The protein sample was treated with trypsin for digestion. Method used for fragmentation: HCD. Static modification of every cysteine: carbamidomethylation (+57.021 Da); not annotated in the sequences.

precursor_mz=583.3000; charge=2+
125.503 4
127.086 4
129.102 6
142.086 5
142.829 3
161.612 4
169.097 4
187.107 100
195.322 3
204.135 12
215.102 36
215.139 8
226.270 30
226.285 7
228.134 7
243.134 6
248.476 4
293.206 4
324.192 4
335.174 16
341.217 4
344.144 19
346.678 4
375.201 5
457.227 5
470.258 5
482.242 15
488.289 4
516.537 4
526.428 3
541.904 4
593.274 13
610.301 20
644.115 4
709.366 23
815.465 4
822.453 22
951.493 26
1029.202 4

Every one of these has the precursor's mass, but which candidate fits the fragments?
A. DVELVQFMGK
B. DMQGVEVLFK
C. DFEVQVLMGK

DVELVQFMGK, choice A. The number of matched b and y ions is 10 for A, 0 for B and 2 for C.

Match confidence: 0.99
What each peak is:
129.102 → y1-H2O
187.107 → a2
204.135 → y2
215.102 → b2
215.139 → int. EL-CO
228.134 → int. VQ
243.134 → int. EL
335.174 → y3
341.217 → int. LVQ
344.144 → b3
346.678 → y6-NH3(2+)
375.201 → int. VQF
457.227 → b4
470.258 → int. ELVQ
482.242 → y4
488.289 → int. LVQF
593.274 → y5-NH3
610.301 → y5
709.366 → y6
822.453 → y7
951.493 → y8